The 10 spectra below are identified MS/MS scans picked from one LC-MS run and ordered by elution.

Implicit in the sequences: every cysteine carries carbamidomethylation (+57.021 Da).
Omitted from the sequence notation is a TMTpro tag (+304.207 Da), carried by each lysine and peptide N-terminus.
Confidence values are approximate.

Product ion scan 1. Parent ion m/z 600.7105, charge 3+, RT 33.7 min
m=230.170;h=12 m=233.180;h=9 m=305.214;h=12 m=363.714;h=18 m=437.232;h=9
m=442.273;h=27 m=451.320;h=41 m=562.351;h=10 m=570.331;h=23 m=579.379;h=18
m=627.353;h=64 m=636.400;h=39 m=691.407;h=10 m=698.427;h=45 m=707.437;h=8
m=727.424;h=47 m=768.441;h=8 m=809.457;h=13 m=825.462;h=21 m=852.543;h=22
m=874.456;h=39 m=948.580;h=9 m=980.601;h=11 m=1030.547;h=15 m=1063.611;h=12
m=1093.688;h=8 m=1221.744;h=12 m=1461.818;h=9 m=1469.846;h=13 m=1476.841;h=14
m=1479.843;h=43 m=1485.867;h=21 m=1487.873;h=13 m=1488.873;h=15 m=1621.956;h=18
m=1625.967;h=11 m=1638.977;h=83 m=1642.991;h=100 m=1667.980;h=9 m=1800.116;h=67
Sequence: KDQLQQK
Certainty: 0.99
Other possibilities: none found
Peak annotations:
m=230.170;h=12 [?] m=233.180;h=9 [?] m=305.214;h=12 [cleaved tag] m=363.714;h=18 [?] m=437.232;h=9 [?]
m=442.273;h=27 [?] m=451.320;h=41 [y1] m=562.351;h=10 [y2-17] m=570.331;h=23 [?] m=579.379;h=18 [y2]
m=627.353;h=64 [?] m=636.400;h=39 [?] m=691.407;h=10 [?] m=698.427;h=45 [?] m=707.437;h=8 [y3]
m=727.424;h=47 [?] m=768.441;h=8 [?] m=809.457;h=13 [?] m=825.462;h=21 [?] m=852.543;h=22 [b2]
m=874.456;h=39 [?] m=948.580;h=9 [y5] m=980.601;h=11 [b3] m=1030.547;h=15 [?] m=1063.611;h=12 [y6]
m=1093.688;h=8 [b4] m=1221.744;h=12 [b5] m=1461.818;h=9 [?] m=1469.846;h=13 [?] m=1476.841;h=14 [?]
m=1479.843;h=43 [?] m=1485.867;h=21 [?] m=1487.873;h=13 [?] m=1488.873;h=15 [?] m=1621.956;h=18 [?]
m=1625.967;h=11 [?] m=1638.977;h=83 [?] m=1642.991;h=100 [?] m=1667.980;h=9 [?] m=1800.116;h=67 [parent]

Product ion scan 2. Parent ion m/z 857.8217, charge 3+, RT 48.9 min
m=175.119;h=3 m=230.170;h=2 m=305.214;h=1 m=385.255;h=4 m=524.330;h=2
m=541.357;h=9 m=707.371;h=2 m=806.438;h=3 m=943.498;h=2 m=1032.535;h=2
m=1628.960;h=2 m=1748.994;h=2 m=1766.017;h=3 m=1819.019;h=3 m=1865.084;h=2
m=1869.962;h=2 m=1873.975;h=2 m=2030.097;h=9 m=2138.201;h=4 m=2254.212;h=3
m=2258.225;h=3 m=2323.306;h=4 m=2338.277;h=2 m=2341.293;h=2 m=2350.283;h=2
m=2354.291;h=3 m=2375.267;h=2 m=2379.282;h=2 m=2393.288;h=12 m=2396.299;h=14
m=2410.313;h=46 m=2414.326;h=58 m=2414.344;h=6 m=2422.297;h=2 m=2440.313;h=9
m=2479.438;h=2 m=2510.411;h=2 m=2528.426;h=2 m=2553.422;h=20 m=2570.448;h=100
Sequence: ECIVHLCVAKPDRPLR
Certainty: 0.90
Other possibilities: none found
Peak annotations:
m=175.119;h=3 [y1] m=230.170;h=2 [?] m=305.214;h=1 [cleaved tag] m=385.255;h=4 [y3] m=524.330;h=2 [y4-17]
m=541.357;h=9 [y4] m=707.371;h=2 [b3] m=806.438;h=3 [b4] m=943.498;h=2 [b5] m=1032.535;h=2 [?]
m=1628.960;h=2 [y11] m=1748.994;h=2 [y12-17] m=1766.017;h=3 [y12] m=1819.019;h=3 [b10] m=1865.084;h=2 [y13]
m=1869.962;h=2 [?] m=1873.975;h=2 [?] m=2030.097;h=9 [?] m=2138.201;h=4 [y15] m=2254.212;h=3 [?]
m=2258.225;h=3 [?] m=2323.306;h=4 [?] m=2338.277;h=2 [?] m=2341.293;h=2 [?] m=2350.283;h=2 [?]
m=2354.291;h=3 [?] m=2375.267;h=2 [?] m=2379.282;h=2 [?] m=2393.288;h=12 [?] m=2396.299;h=14 [?]
m=2410.313;h=46 [?] m=2414.326;h=58 [?] m=2414.344;h=6 [?] m=2422.297;h=2 [?] m=2440.313;h=9 [?]
m=2479.438;h=2 [?] m=2510.411;h=2 [?] m=2528.426;h=2 [?] m=2553.422;h=20 [?] m=2570.448;h=100 [?]

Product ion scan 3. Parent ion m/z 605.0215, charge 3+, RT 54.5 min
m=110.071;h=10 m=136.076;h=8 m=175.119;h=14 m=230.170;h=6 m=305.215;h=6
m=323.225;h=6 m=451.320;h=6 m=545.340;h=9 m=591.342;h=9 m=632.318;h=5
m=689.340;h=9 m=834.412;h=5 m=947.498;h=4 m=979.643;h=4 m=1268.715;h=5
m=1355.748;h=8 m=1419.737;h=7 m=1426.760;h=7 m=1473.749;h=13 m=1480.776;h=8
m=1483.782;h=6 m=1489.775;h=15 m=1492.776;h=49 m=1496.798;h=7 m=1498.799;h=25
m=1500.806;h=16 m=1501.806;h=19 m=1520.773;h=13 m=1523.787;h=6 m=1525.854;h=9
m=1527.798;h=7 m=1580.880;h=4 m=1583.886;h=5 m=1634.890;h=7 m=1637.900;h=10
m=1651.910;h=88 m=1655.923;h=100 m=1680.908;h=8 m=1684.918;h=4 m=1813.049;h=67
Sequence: EKLCESLGLR
Certainty: 0.90
Other possibilities: none found
Peak annotations:
m=110.071;h=10 [?] m=136.076;h=8 [?] m=175.119;h=14 [y1] m=230.170;h=6 [?] m=305.215;h=6 [cleaved tag]
m=323.225;h=6 [?] m=451.320;h=6 [?] m=545.340;h=9 [y5] m=591.342;h=9 [?] m=632.318;h=5 [?]
m=689.340;h=9 [?] m=834.412;h=5 [y7] m=947.498;h=4 [y8] m=979.643;h=4 [b3] m=1268.715;h=5 [b5]
m=1355.748;h=8 [b6] m=1419.737;h=7 [?] m=1426.760;h=7 [?] m=1473.749;h=13 [?] m=1480.776;h=8 [?]
m=1483.782;h=6 [?] m=1489.775;h=15 [?] m=1492.776;h=49 [?] m=1496.798;h=7 [?] m=1498.799;h=25 [?]
m=1500.806;h=16 [?] m=1501.806;h=19 [?] m=1520.773;h=13 [?] m=1523.787;h=6 [?] m=1525.854;h=9 [b8]
m=1527.798;h=7 [?] m=1580.880;h=4 [?] m=1583.886;h=5 [?] m=1634.890;h=7 [?] m=1637.900;h=10 [?]
m=1651.910;h=88 [?] m=1655.923;h=100 [?] m=1680.908;h=8 [?] m=1684.918;h=4 [?] m=1813.049;h=67 [parent]

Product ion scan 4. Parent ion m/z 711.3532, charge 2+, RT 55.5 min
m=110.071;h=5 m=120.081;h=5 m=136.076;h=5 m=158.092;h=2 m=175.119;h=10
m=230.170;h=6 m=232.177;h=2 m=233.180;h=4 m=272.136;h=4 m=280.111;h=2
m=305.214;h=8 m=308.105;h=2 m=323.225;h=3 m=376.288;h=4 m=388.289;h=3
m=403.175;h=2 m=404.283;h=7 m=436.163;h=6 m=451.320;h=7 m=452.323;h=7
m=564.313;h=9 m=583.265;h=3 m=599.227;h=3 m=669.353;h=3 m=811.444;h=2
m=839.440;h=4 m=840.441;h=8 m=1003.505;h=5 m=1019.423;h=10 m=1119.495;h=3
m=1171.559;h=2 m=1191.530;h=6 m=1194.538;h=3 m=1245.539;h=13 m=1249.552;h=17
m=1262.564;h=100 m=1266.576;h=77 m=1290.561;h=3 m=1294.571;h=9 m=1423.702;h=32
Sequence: VCFQYMNR
Certainty: 0.90
Other possibilities: none found
Peak annotations:
m=110.071;h=5 [?] m=120.081;h=5 [immonium F] m=136.076;h=5 [immonium Y] m=158.092;h=2 [y1-17] m=175.119;h=10 [y1]
m=230.170;h=6 [?] m=232.177;h=2 [?] m=233.180;h=4 [?] m=272.136;h=4 [y2-17] m=280.111;h=2 [?]
m=305.214;h=8 [cleaved tag] m=308.105;h=2 [?] m=323.225;h=3 [?] m=376.288;h=4 [a1] m=388.289;h=3 [?]
m=403.175;h=2 [y3-17] m=404.283;h=7 [b1] m=436.163;h=6 [?] m=451.320;h=7 [?] m=452.323;h=7 [?]
m=564.313;h=9 [b2] m=583.265;h=3 [y4] m=599.227;h=3 [?] m=669.353;h=3 [?] m=811.444;h=2 [a4]
m=839.440;h=4 [b4] m=840.441;h=8 [?] m=1003.505;h=5 [?] m=1019.423;h=10 [?] m=1119.495;h=3 [?]
m=1171.559;h=2 [?] m=1191.530;h=6 [?] m=1194.538;h=3 [?] m=1245.539;h=13 [?] m=1249.552;h=17 [?]
m=1262.564;h=100 [?] m=1266.576;h=77 [?] m=1290.561;h=3 [?] m=1294.571;h=9 [?] m=1423.702;h=32 [?]

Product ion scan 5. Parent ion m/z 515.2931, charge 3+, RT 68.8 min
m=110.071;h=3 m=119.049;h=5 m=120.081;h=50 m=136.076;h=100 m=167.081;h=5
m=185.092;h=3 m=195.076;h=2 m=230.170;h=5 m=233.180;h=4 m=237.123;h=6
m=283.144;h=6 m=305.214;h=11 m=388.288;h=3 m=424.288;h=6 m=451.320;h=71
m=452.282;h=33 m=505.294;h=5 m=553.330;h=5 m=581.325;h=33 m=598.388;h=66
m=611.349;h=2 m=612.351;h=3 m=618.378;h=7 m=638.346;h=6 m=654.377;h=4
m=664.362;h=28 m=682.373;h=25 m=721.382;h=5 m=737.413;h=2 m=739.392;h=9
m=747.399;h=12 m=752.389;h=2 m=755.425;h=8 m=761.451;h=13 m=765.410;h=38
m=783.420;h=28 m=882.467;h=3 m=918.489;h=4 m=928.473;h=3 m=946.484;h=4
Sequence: FETTYFK
Certainty: 0.99
Other possibilities: none found
Peak annotations:
m=110.071;h=3 [?] m=119.049;h=5 [?] m=120.081;h=50 [immonium F] m=136.076;h=100 [immonium Y] m=167.081;h=5 [?]
m=185.092;h=3 [?] m=195.076;h=2 [?] m=230.170;h=5 [?] m=233.180;h=4 [?] m=237.123;h=6 [?]
m=283.144;h=6 [?] m=305.214;h=11 [cleaved tag] m=388.288;h=3 [?] m=424.288;h=6 [a1] m=451.320;h=71 [y1]
m=452.282;h=33 [b1] m=505.294;h=5 [?] m=553.330;h=5 [a2] m=581.325;h=33 [b2] m=598.388;h=66 [y2]
m=611.349;h=2 [?] m=612.351;h=3 [?] m=618.378;h=7 [?] m=638.346;h=6 [?] m=654.377;h=4 [a3]
m=664.362;h=28 [b3-18] m=682.373;h=25 [b3] m=721.382;h=5 [?] m=737.413;h=2 [?] m=739.392;h=9 [?]
m=747.399;h=12 [?] m=752.389;h=2 [?] m=755.425;h=8 [a4] m=761.451;h=13 [y3] m=765.410;h=38 [b4-18]
m=783.420;h=28 [b4] m=882.467;h=3 [?] m=918.489;h=4 [a5] m=928.473;h=3 [b5-18] m=946.484;h=4 [b5]

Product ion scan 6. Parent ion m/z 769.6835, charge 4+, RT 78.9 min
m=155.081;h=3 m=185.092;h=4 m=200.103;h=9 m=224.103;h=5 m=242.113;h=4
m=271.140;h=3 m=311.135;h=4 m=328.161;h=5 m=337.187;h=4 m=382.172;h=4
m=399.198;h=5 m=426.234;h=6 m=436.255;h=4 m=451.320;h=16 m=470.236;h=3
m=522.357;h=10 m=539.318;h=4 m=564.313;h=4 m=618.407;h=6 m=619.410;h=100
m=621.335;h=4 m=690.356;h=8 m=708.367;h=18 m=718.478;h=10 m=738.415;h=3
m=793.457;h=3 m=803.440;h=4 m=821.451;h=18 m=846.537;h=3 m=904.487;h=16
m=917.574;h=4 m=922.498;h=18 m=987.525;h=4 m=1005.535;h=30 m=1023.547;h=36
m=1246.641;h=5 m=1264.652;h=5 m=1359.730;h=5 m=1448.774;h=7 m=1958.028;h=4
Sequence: MQGSITTPGSIALAQAQAQAQVPAK
Certainty: 0.99
Other possibilities: none found
Peak annotations:
m=155.081;h=3 [internal-PG] m=185.092;h=4 [?] m=200.103;h=9 [internal-AQ] m=224.103;h=5 [internal-PGS-18] m=242.113;h=4 [internal-PGS]
m=271.140;h=3 [internal-AQA] m=311.135;h=4 [?] m=328.161;h=5 [internal-QAQ] m=337.187;h=4 [?] m=382.172;h=4 [?]
m=399.198;h=5 [internal-AQAQ] m=426.234;h=6 [internal-PGSIA] m=436.255;h=4 [b1] m=451.320;h=16 [y1] m=470.236;h=3 [?]
m=522.357;h=10 [y2] m=539.318;h=4 [internal-PGSIAL] m=564.313;h=4 [b2] m=618.407;h=6 [?] m=619.410;h=100 [y3]
m=621.335;h=4 [b3] m=690.356;h=8 [b4-18] m=708.367;h=18 [b4] m=718.478;h=10 [y4] m=738.415;h=3 [?]
m=793.457;h=3 [a5] m=803.440;h=4 [b5-18] m=821.451;h=18 [b5] m=846.537;h=3 [y5] m=904.487;h=16 [b6-18]
m=917.574;h=4 [y6] m=922.498;h=18 [b6] m=987.525;h=4 [?] m=1005.535;h=30 [b7-18] m=1023.547;h=36 [b7]
m=1246.641;h=5 [b10-18] m=1264.652;h=5 [b10] m=1359.730;h=5 [b11-18] m=1448.774;h=7 [b12] m=1958.028;h=4 [?]

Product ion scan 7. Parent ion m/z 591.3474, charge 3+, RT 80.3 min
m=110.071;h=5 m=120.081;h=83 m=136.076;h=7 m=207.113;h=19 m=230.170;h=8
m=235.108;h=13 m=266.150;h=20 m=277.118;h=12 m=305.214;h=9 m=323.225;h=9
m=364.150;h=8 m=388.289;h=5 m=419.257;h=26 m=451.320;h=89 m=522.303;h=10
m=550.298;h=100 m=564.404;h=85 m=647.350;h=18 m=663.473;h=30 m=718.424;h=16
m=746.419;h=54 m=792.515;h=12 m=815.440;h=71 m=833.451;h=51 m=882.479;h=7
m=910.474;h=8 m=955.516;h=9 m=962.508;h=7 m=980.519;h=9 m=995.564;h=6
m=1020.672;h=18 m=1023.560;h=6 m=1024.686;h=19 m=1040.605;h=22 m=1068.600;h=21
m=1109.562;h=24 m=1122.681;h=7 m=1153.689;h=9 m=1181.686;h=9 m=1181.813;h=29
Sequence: NMPVSFEVIK
Certainty: 0.99
Other possibilities: none found
Peak annotations:
m=110.071;h=5 [?] m=120.081;h=83 [immonium F] m=136.076;h=7 [?] m=207.113;h=19 [internal-SF-28] m=230.170;h=8 [?]
m=235.108;h=13 [internal-SF] m=266.150;h=20 [?] m=277.118;h=12 [internal-FE] m=305.214;h=9 [cleaved tag] m=323.225;h=9 [?]
m=364.150;h=8 [internal-SFE] m=388.289;h=5 [?] m=419.257;h=26 [b1] m=451.320;h=89 [y1] m=522.303;h=10 [a2]
m=550.298;h=100 [b2] m=564.404;h=85 [y2] m=647.350;h=18 [b3] m=663.473;h=30 [y3] m=718.424;h=16 [a4]
m=746.419;h=54 [b4] m=792.515;h=12 [y4] m=815.440;h=71 [b5-18] m=833.451;h=51 [b5] m=882.479;h=7 [?]
m=910.474;h=8 [?] m=955.516;h=9 [?] m=962.508;h=7 [b6-18] m=980.519;h=9 [b6] m=995.564;h=6 [?]
m=1020.672;h=18 [?] m=1023.560;h=6 [?] m=1024.686;h=19 [?] m=1040.605;h=22 [?] m=1068.600;h=21 [?]
m=1109.562;h=24 [b7] m=1122.681;h=7 [?] m=1153.689;h=9 [?] m=1181.686;h=9 [?] m=1181.813;h=29 [?]

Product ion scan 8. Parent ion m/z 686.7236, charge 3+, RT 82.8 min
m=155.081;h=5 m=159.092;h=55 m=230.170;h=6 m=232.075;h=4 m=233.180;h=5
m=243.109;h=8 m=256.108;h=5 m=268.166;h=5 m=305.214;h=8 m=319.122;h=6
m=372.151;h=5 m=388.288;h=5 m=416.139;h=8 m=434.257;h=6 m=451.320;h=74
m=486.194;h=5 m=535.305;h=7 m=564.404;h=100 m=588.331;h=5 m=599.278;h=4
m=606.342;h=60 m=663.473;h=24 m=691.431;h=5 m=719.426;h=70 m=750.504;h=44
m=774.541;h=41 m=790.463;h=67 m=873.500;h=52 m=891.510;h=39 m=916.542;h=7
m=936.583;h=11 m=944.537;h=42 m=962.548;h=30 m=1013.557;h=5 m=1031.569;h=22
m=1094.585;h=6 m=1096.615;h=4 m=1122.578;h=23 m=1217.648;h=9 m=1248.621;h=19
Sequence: ETALATACWSVLK
Certainty: 0.99
Other possibilities: none found
Peak annotations:
m=155.081;h=5 [?] m=159.092;h=55 [immonium W] m=230.170;h=6 [?] m=232.075;h=4 [internal-AC] m=233.180;h=5 [?]
m=243.109;h=8 [?] m=256.108;h=5 [?] m=268.166;h=5 [?] m=305.214;h=8 [cleaved tag] m=319.122;h=6 [?]
m=372.151;h=5 [?] m=388.288;h=5 [?] m=416.139;h=8 [?] m=434.257;h=6 [b1] m=451.320;h=74 [y1]
m=486.194;h=5 [?] m=535.305;h=7 [b2] m=564.404;h=100 [y2] m=588.331;h=5 [b3-18] m=599.278;h=4 [?]
m=606.342;h=60 [b3] m=663.473;h=24 [y3] m=691.431;h=5 [a4] m=719.426;h=70 [b4] m=750.504;h=44 [y4]
m=774.541;h=41 [?] m=790.463;h=67 [b5] m=873.500;h=52 [b6-18] m=891.510;h=39 [b6] m=916.542;h=7 [?]
m=936.583;h=11 [y5] m=944.537;h=42 [b7-18] m=962.548;h=30 [b7] m=1013.557;h=5 [?] m=1031.569;h=22 [?]
m=1094.585;h=6 [a8] m=1096.615;h=4 [y6] m=1122.578;h=23 [b8] m=1217.648;h=9 [?] m=1248.621;h=19 [?]

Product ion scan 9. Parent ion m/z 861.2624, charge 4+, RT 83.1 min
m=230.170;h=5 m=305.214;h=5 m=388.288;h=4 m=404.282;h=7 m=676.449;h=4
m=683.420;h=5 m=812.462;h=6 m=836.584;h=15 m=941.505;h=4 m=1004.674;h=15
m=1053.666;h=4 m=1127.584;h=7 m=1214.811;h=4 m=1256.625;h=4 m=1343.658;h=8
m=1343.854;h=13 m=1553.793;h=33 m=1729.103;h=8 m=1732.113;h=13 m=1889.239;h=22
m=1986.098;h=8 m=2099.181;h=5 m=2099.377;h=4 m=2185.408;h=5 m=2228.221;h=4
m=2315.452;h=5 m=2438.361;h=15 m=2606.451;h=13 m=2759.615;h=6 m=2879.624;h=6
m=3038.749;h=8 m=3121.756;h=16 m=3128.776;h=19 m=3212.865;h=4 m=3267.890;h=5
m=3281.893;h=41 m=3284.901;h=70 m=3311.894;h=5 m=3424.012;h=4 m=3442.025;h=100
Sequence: VKPAPLEIKPLSEWEELQAPVR
Certainty: 0.99
Other possibilities: none found
Peak annotations:
m=230.170;h=5 [?] m=305.214;h=5 [cleaved tag] m=388.288;h=4 [?] m=404.282;h=7 [b1] m=676.449;h=4 [?]
m=683.420;h=5 [y6] m=812.462;h=6 [y7] m=836.584;h=15 [b2] m=941.505;h=4 [y8] m=1004.674;h=15 [b4]
m=1053.666;h=4 [?] m=1127.584;h=7 [y9] m=1214.811;h=4 [b6] m=1256.625;h=4 [y10] m=1343.658;h=8 [y11]
m=1343.854;h=13 [b7] m=1553.793;h=33 [y13] m=1729.103;h=8 [?] m=1732.113;h=13 [?] m=1889.239;h=22 [b9]
m=1986.098;h=8 [y14] m=2099.181;h=5 [y15] m=2099.377;h=4 [b11] m=2185.408;h=5 [?] m=2228.221;h=4 [y16]
m=2315.452;h=5 [b13] m=2438.361;h=15 [y18] m=2606.451;h=13 [y20] m=2759.615;h=6 [b16] m=2879.624;h=6 [?]
m=3038.749;h=8 [y21] m=3121.756;h=16 [?] m=3128.776;h=19 [?] m=3212.865;h=4 [?] m=3267.890;h=5 [b21]
m=3281.893;h=41 [?] m=3284.901;h=70 [?] m=3311.894;h=5 [?] m=3424.012;h=4 [?] m=3442.025;h=100 [parent]

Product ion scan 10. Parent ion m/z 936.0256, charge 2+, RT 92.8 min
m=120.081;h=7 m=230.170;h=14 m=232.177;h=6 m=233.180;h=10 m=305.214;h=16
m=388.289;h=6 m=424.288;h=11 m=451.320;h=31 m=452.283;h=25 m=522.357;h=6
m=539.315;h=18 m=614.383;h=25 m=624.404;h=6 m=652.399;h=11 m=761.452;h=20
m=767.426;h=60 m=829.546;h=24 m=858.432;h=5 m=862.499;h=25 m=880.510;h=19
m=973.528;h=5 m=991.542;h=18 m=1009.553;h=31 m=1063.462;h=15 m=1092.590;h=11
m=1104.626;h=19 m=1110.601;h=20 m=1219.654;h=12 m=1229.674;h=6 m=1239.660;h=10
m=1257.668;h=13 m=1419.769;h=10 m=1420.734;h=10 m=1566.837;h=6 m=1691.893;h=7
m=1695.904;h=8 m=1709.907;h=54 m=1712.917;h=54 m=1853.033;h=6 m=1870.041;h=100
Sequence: FSIDIETFYK
Certainty: 0.99
Other possibilities: none found
Peak annotations:
m=120.081;h=7 [immonium F] m=230.170;h=14 [?] m=232.177;h=6 [?] m=233.180;h=10 [?] m=305.214;h=16 [cleaved tag]
m=388.289;h=6 [?] m=424.288;h=11 [a1] m=451.320;h=31 [y1] m=452.283;h=25 [b1] m=522.357;h=6 [?]
m=539.315;h=18 [b2] m=614.383;h=25 [y2] m=624.404;h=6 [a3] m=652.399;h=11 [b3] m=761.452;h=20 [y3]
m=767.426;h=60 [b4] m=829.546;h=24 [?] m=858.432;h=5 [?] m=862.499;h=25 [y4] m=880.510;h=19 [b5]
m=973.528;h=5 [y5-18] m=991.542;h=18 [y5] m=1009.553;h=31 [b6] m=1063.462;h=15 [?] m=1092.590;h=11 [b7-18]
m=1104.626;h=19 [y6] m=1110.601;h=20 [b7] m=1219.654;h=12 [y7] m=1229.674;h=6 [a8] m=1239.660;h=10 [b8-18]
m=1257.668;h=13 [b8] m=1419.769;h=10 [y9] m=1420.734;h=10 [b9] m=1566.837;h=6 [?] m=1691.893;h=7 [?]
m=1695.904;h=8 [?] m=1709.907;h=54 [?] m=1712.917;h=54 [?] m=1853.033;h=6 [?] m=1870.041;h=100 [?]

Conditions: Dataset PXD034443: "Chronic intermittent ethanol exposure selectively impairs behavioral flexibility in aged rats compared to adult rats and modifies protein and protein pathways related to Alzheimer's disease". The sample was sourced from Rattus norvegicus. The proteins were cleaved with trypsin. The mass spectrometer was Q Exactive HF.